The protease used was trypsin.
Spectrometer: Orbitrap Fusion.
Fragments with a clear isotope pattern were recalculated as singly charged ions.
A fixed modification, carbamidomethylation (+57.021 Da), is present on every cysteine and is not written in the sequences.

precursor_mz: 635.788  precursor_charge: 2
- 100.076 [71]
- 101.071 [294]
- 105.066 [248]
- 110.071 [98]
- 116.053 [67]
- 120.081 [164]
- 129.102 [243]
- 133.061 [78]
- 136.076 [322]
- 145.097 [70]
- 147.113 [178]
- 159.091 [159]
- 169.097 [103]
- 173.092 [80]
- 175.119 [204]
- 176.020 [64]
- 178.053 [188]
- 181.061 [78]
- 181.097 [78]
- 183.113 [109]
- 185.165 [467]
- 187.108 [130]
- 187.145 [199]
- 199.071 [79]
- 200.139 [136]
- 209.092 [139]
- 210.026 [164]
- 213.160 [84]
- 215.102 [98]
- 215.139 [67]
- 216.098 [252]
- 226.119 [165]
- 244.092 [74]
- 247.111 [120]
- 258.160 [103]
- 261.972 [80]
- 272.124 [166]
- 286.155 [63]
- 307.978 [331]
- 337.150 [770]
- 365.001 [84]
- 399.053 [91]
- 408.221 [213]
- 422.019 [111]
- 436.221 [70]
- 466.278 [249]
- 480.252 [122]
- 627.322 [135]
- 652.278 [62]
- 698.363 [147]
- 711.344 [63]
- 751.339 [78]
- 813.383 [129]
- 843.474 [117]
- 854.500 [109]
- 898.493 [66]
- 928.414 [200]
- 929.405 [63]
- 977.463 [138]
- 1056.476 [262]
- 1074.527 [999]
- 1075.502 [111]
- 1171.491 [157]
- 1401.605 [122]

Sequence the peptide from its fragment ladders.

In neutral form, the 2+ precursor at m/z 635.788 has a mass of 1269.561 Da.

y-ion ladder, read starting at the C-terminus, from H2O plus a proton (19.018):
y1 175.119: +156.101 = R
y ion 480.252: +305.133 = a gap, left open
y ion 627.322: +147.070 = F
y ion 698.363: +71.041 = A
y ion 813.383: +115.020 = D
y ion 928.414: +115.031 = D
y ion 1056.476: +128.062 = a gap, perhaps Q, or A + G
y ion 1171.491: +115.015 = D
Delta (MH+ - last y): 99.08 = V

b ions read from the N-terminal end; the starting point is a proton (1.007):
b2 215.102: +214.095 = a gap, perhaps D + V
b3 272.124: +57.022 = G

Across the two ladders, b 272.124 to the complement of y 928.414: 71.04 = A

Result: VDGADDAF<305.133>R, incomplete where a mass is shown.

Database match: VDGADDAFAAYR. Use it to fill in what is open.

305.133 Da is AAY, whose residues add up to 305.138.
Whole peptide: calculated 1269.563 Da, measured 1269.561.

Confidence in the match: 99%
Annotation: y1 at 175.119 | y4 at 480.252 | y5 at 627.322 | y6 at 698.363 | y7 at 813.383 | y8 at 928.414 | y10 at 1056.476 | y11 at 1171.491 | b2 at 215.102 | b3 at 272.124 | a2 at 187.108 | internal DGA at 244.092 | imm F at 120.081 | imm Y at 136.076